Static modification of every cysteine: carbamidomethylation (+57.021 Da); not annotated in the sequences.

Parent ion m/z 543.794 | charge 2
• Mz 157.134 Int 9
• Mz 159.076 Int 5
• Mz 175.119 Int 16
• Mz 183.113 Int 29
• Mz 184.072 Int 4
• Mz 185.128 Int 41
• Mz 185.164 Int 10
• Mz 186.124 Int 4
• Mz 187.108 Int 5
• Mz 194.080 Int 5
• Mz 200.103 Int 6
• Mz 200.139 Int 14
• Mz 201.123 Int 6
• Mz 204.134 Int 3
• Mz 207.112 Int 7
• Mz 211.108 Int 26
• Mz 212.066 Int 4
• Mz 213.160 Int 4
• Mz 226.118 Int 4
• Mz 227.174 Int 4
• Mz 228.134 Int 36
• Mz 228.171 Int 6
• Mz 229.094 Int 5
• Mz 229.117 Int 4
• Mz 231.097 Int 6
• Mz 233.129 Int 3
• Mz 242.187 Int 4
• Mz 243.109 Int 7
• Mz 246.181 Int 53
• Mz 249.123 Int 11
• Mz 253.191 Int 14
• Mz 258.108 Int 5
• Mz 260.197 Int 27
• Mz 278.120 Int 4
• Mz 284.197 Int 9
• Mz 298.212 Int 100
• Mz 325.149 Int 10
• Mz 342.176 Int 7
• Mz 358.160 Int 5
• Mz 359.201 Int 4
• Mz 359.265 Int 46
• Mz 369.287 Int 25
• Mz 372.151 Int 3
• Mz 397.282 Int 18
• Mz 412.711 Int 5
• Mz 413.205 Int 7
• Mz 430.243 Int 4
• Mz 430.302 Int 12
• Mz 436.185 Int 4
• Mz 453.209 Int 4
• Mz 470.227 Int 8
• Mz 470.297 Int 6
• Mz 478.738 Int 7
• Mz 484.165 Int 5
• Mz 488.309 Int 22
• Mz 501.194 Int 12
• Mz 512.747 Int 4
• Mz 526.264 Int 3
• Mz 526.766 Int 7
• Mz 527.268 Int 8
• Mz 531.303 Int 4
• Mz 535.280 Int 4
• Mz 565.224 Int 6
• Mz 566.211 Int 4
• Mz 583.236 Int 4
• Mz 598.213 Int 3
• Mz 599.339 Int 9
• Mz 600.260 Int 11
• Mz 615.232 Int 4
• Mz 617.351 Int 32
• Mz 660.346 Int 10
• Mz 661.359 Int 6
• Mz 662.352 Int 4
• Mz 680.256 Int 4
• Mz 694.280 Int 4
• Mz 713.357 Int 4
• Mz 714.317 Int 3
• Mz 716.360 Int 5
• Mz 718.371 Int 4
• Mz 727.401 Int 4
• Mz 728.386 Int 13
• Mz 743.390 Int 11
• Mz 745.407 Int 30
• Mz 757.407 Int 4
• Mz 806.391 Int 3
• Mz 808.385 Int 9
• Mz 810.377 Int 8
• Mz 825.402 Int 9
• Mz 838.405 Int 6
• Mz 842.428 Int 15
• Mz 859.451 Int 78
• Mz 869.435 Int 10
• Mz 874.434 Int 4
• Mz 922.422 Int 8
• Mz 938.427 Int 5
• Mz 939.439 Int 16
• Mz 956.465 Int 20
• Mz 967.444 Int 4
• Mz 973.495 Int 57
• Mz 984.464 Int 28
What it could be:
1) LNNQEEVLK (99%)
Elemental formula: C46H79N13O17 | Calculated mass: 1085.5717 Da | Matched intensity: 44% | Bond coverage: 7 of 8 | Observed mass: 1085.573 Da | Order not fixed by the main ion series: L8-K9
Labelled peaks: 260.20 (y2) | 359.27 (y3) | 488.31 (y4) | 617.35 (y5) | 745.41 (y6) | 859.45 (y7) | 973.50 (y8) | 228.13 (b2) | 342.18 (b3) | 242.19 (y2-H2O) | 470.30 (y4-H2O) | 599.34 (y5-H2O) | 727.40 (y6-H2O) | 728.39 (y6-NH3) | 842.43 (y7-NH3) | 956.47 (y8-NH3) | 478.74 (y8-NH3++) | 211.11 (b2-NH3) | 325.15 (b3-NH3) | 453.21 (b4-NH3) | 200.14 (a2) | 535.28 (precursor-NH3++) | 185.16 (VL-CO internal) | 201.12 (EV-CO internal) | 213.16 (VL internal) | 229.09 (NN internal) | 229.12 (EV internal) | 243.11 (NQ internal) | 258.11 (QE internal) | 358.16 (EEV internal) | 372.15 (NQE internal) | 501.19 (NQEE internal)

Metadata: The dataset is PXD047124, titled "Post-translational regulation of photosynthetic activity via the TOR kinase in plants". The sample material stems from Nicotiana benthamiana. The sample: material: leaf; treatment: biotin labelling; extract: streptavidin enrichment of biotinylated proteins. Digest: trypsin. Instrument: Q Exactive; fragmentation: HCD.